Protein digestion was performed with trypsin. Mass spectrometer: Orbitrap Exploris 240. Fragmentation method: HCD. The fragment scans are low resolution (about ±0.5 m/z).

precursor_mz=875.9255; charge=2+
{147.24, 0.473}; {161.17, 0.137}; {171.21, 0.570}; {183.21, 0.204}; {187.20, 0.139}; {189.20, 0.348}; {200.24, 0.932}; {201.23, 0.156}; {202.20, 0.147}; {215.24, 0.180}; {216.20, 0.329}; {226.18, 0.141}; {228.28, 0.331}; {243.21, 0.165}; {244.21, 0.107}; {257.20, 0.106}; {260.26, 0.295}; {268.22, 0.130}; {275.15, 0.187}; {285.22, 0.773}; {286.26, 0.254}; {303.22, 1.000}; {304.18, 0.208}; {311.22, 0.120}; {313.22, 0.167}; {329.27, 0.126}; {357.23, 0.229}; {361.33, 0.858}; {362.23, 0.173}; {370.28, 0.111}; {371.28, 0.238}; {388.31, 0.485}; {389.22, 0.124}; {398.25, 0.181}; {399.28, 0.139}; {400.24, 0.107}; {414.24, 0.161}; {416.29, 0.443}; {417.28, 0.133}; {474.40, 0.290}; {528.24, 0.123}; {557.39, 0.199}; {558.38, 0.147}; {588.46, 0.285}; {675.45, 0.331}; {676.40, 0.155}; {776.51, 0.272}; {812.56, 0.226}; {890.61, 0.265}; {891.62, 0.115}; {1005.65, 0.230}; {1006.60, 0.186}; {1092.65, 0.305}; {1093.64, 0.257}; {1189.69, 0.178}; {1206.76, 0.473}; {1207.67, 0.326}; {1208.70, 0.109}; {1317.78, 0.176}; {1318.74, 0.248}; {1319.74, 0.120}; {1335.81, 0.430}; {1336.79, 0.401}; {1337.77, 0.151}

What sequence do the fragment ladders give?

In neutral form, the 2+ precursor at m/z 875.9255 has a mass of 1749.836 Da.

y ladder from the C-terminus, baseline water + proton = 19.018:
y1 147.24: +128.22 = K/Q
y2 260.26: +113.02 = L/I
y3 361.33: +101.07 = T
y4 474.40: +113.07 = L/I
y5 588.46: +114.06 = N
y6 675.45: +86.99 = S
y7 776.51: +101.06 = T
y8 890.61: +114.10 = N
y9 1005.65: +115.04 = D
y10 1092.65: +87.00 = S
y11 1206.76: +114.11 = N
y12 1335.81: +129.05 = E
Difference between MH+ and the last y ion: 415.03 = an unresolved gap

b-ion ladder, read starting at the N-terminus, from a single proton (1.007):
b2 189.20: +188.19 = a gap that fits G + M, or S + T (order open)
b3 303.22: +114.02 = N
b4 416.29: +113.07 = L/I

These steps get as far as {188.19}NLENSDNTSNLTL(K/Q), leaving the gaps open. Each L may be isoleucine.

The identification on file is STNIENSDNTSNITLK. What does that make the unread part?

188.19 = ST (calculated 188.080)
Whole peptide: calculated 1749.838 Da, measured 1749.836.

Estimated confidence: 99%
Explained peaks:
147.24: y1
161.17: a2
171.21: b2-H2O
189.20: b2
243.21: y2-NH3
260.26: y2
275.15: a3
285.22: b3-H2O
303.22: b3
361.33: y3
362.23: y3 iso1
388.31: a4
398.25: b4-H2O
416.29: b4
417.28: b4 iso1
474.40: y4
528.24: b5-NH3
588.46: y5
675.45: y6
676.40: y6 iso1
776.51: y7
890.61: y8
891.62: y8 iso1
1005.65: y9
1006.60: y9 iso1
1092.65: y10
1093.64: y10 iso1
1189.69: y11-NH3
1206.76: y11
1207.67: y11 iso1
1318.74: y12-NH3
1319.74: y12-NH3 iso1
1335.81: y12
1336.79: y12 iso1